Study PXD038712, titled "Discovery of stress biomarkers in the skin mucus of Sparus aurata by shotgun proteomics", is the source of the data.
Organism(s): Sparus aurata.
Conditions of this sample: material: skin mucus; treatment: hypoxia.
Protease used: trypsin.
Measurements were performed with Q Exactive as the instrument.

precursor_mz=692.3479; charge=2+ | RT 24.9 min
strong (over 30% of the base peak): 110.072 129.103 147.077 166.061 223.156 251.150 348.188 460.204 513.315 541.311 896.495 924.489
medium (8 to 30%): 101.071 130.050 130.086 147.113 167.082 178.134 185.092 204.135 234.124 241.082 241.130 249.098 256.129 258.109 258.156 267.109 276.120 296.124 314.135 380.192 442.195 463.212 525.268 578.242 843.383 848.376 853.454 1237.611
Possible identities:
- TRPSVPTGGAPSEQ [90%]
PTMs: none
Explained intensity: 47%
Backbone bonds with an ion: 6 of 13
Protein: Multivesicular body subunit 12A (mvb12a, A0A671WEV6)
Protein's organism: Sparus aurata
Measured neutral mass: 1382.681 Da
Labelled peaks:
147.077: y(1)
276.120: y(2)
460.204: y(4)
843.383: y(9)
258.156: b(2)
541.311: b(5)
853.454: b(9)
924.489: b(10)
1237.611: b(13)
130.050: y(1)-NH3
258.109: y(2)-H2O
442.195: y(4)-H2O
241.130: b(2)-NH3
513.315: a(5)
896.495: a(10)
256.129: int. PTG
296.124: int. PSE-H2O
314.135: int. PSE
101.071: Q immonium
Probable second peptide in the scan: LHETAAM(ox)AAQHSMVDDGSGK, 3+, precursor 691.31. Ions: y(1) 147.113, y(2) 204.135, b(2) 251.150, y(4) 348.188, b(3) 380.192, y(5) 463.212, y(6) 578.242